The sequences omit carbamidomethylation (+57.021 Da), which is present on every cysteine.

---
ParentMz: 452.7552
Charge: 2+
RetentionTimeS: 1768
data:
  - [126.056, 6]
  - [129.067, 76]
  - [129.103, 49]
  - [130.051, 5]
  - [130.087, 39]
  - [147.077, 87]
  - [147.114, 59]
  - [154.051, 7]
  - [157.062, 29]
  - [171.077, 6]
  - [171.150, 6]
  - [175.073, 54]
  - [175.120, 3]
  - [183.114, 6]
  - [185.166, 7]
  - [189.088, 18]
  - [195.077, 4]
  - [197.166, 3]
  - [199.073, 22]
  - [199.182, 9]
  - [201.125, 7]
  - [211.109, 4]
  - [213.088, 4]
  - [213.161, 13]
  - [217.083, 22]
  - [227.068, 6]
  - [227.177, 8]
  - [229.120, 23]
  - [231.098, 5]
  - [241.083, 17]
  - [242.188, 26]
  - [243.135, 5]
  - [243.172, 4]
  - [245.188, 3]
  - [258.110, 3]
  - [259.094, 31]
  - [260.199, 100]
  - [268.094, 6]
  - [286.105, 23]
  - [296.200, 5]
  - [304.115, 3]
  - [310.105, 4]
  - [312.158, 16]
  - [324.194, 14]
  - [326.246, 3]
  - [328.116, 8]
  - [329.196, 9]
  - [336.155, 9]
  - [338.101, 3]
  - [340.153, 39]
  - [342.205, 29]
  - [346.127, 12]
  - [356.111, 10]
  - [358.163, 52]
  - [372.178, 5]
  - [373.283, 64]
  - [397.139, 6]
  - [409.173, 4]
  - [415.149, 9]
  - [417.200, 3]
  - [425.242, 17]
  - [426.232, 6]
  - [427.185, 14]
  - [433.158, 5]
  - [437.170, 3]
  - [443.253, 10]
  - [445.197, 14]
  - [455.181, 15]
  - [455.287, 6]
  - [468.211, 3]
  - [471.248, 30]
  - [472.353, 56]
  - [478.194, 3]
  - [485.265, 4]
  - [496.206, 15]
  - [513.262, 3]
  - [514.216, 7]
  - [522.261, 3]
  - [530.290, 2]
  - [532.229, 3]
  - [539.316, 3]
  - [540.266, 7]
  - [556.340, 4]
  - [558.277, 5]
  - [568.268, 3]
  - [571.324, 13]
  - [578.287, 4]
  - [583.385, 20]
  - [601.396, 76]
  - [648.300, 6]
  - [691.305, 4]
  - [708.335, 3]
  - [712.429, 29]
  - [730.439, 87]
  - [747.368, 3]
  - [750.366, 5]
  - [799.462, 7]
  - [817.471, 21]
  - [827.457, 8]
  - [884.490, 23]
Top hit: SSEEVILK, near certain
Calculated monoisotopic mass: 903.4913 Da
Mass error: +5.0 ppm
Source protein: Acyl-coenzyme A thioesterase THEM4 (THEM4, Q5T1C6)
Neutral mass: 903.496 Da
Order not fixed by the main ion series: none
Fragment assignments:
  147.114 y1
  260.199 y2
  373.283 y3
  472.353 y4
  601.396 y5
  730.439 y6
  817.471 y7
  175.073 b2
  304.115 b3
  433.158 b4
  532.229 b5
  129.103 y1-H2O
  130.087 y1-NH3
  242.188 y2-H2O
  243.172 y2-NH3
  583.385 y5-H2O
  712.429 y6-H2O
  799.462 y7-H2O
  157.062 b2-H2O
  286.105 b3-H2O
  415.149 b4-H2O
  514.216 b5-H2O
  147.077 a2
  185.166 internal VI-CO
  189.088 internal SE-CO
  199.073 internal SE-H2O
  199.182 internal IL-CO
  201.125 internal EV-CO
  211.109 internal EV-H2O
  213.161 internal VI
  217.083 internal SE
  227.177 internal IL
  229.120 internal EV
  231.098 internal EE-CO
  241.083 internal EE-H2O
  259.094 internal EE
  324.194 internal EVI-H2O
  326.246 internal VIL
  328.116 internal SEE-H2O
  340.153 internal EEV-H2O
  342.205 internal EVI
  346.127 internal SEE
  358.163 internal EEV
  445.197 internal SEEV
  455.287 internal EVIL
  471.248 internal EEVI

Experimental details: The material is from Homo sapiens. Fragmentation was done with HCD.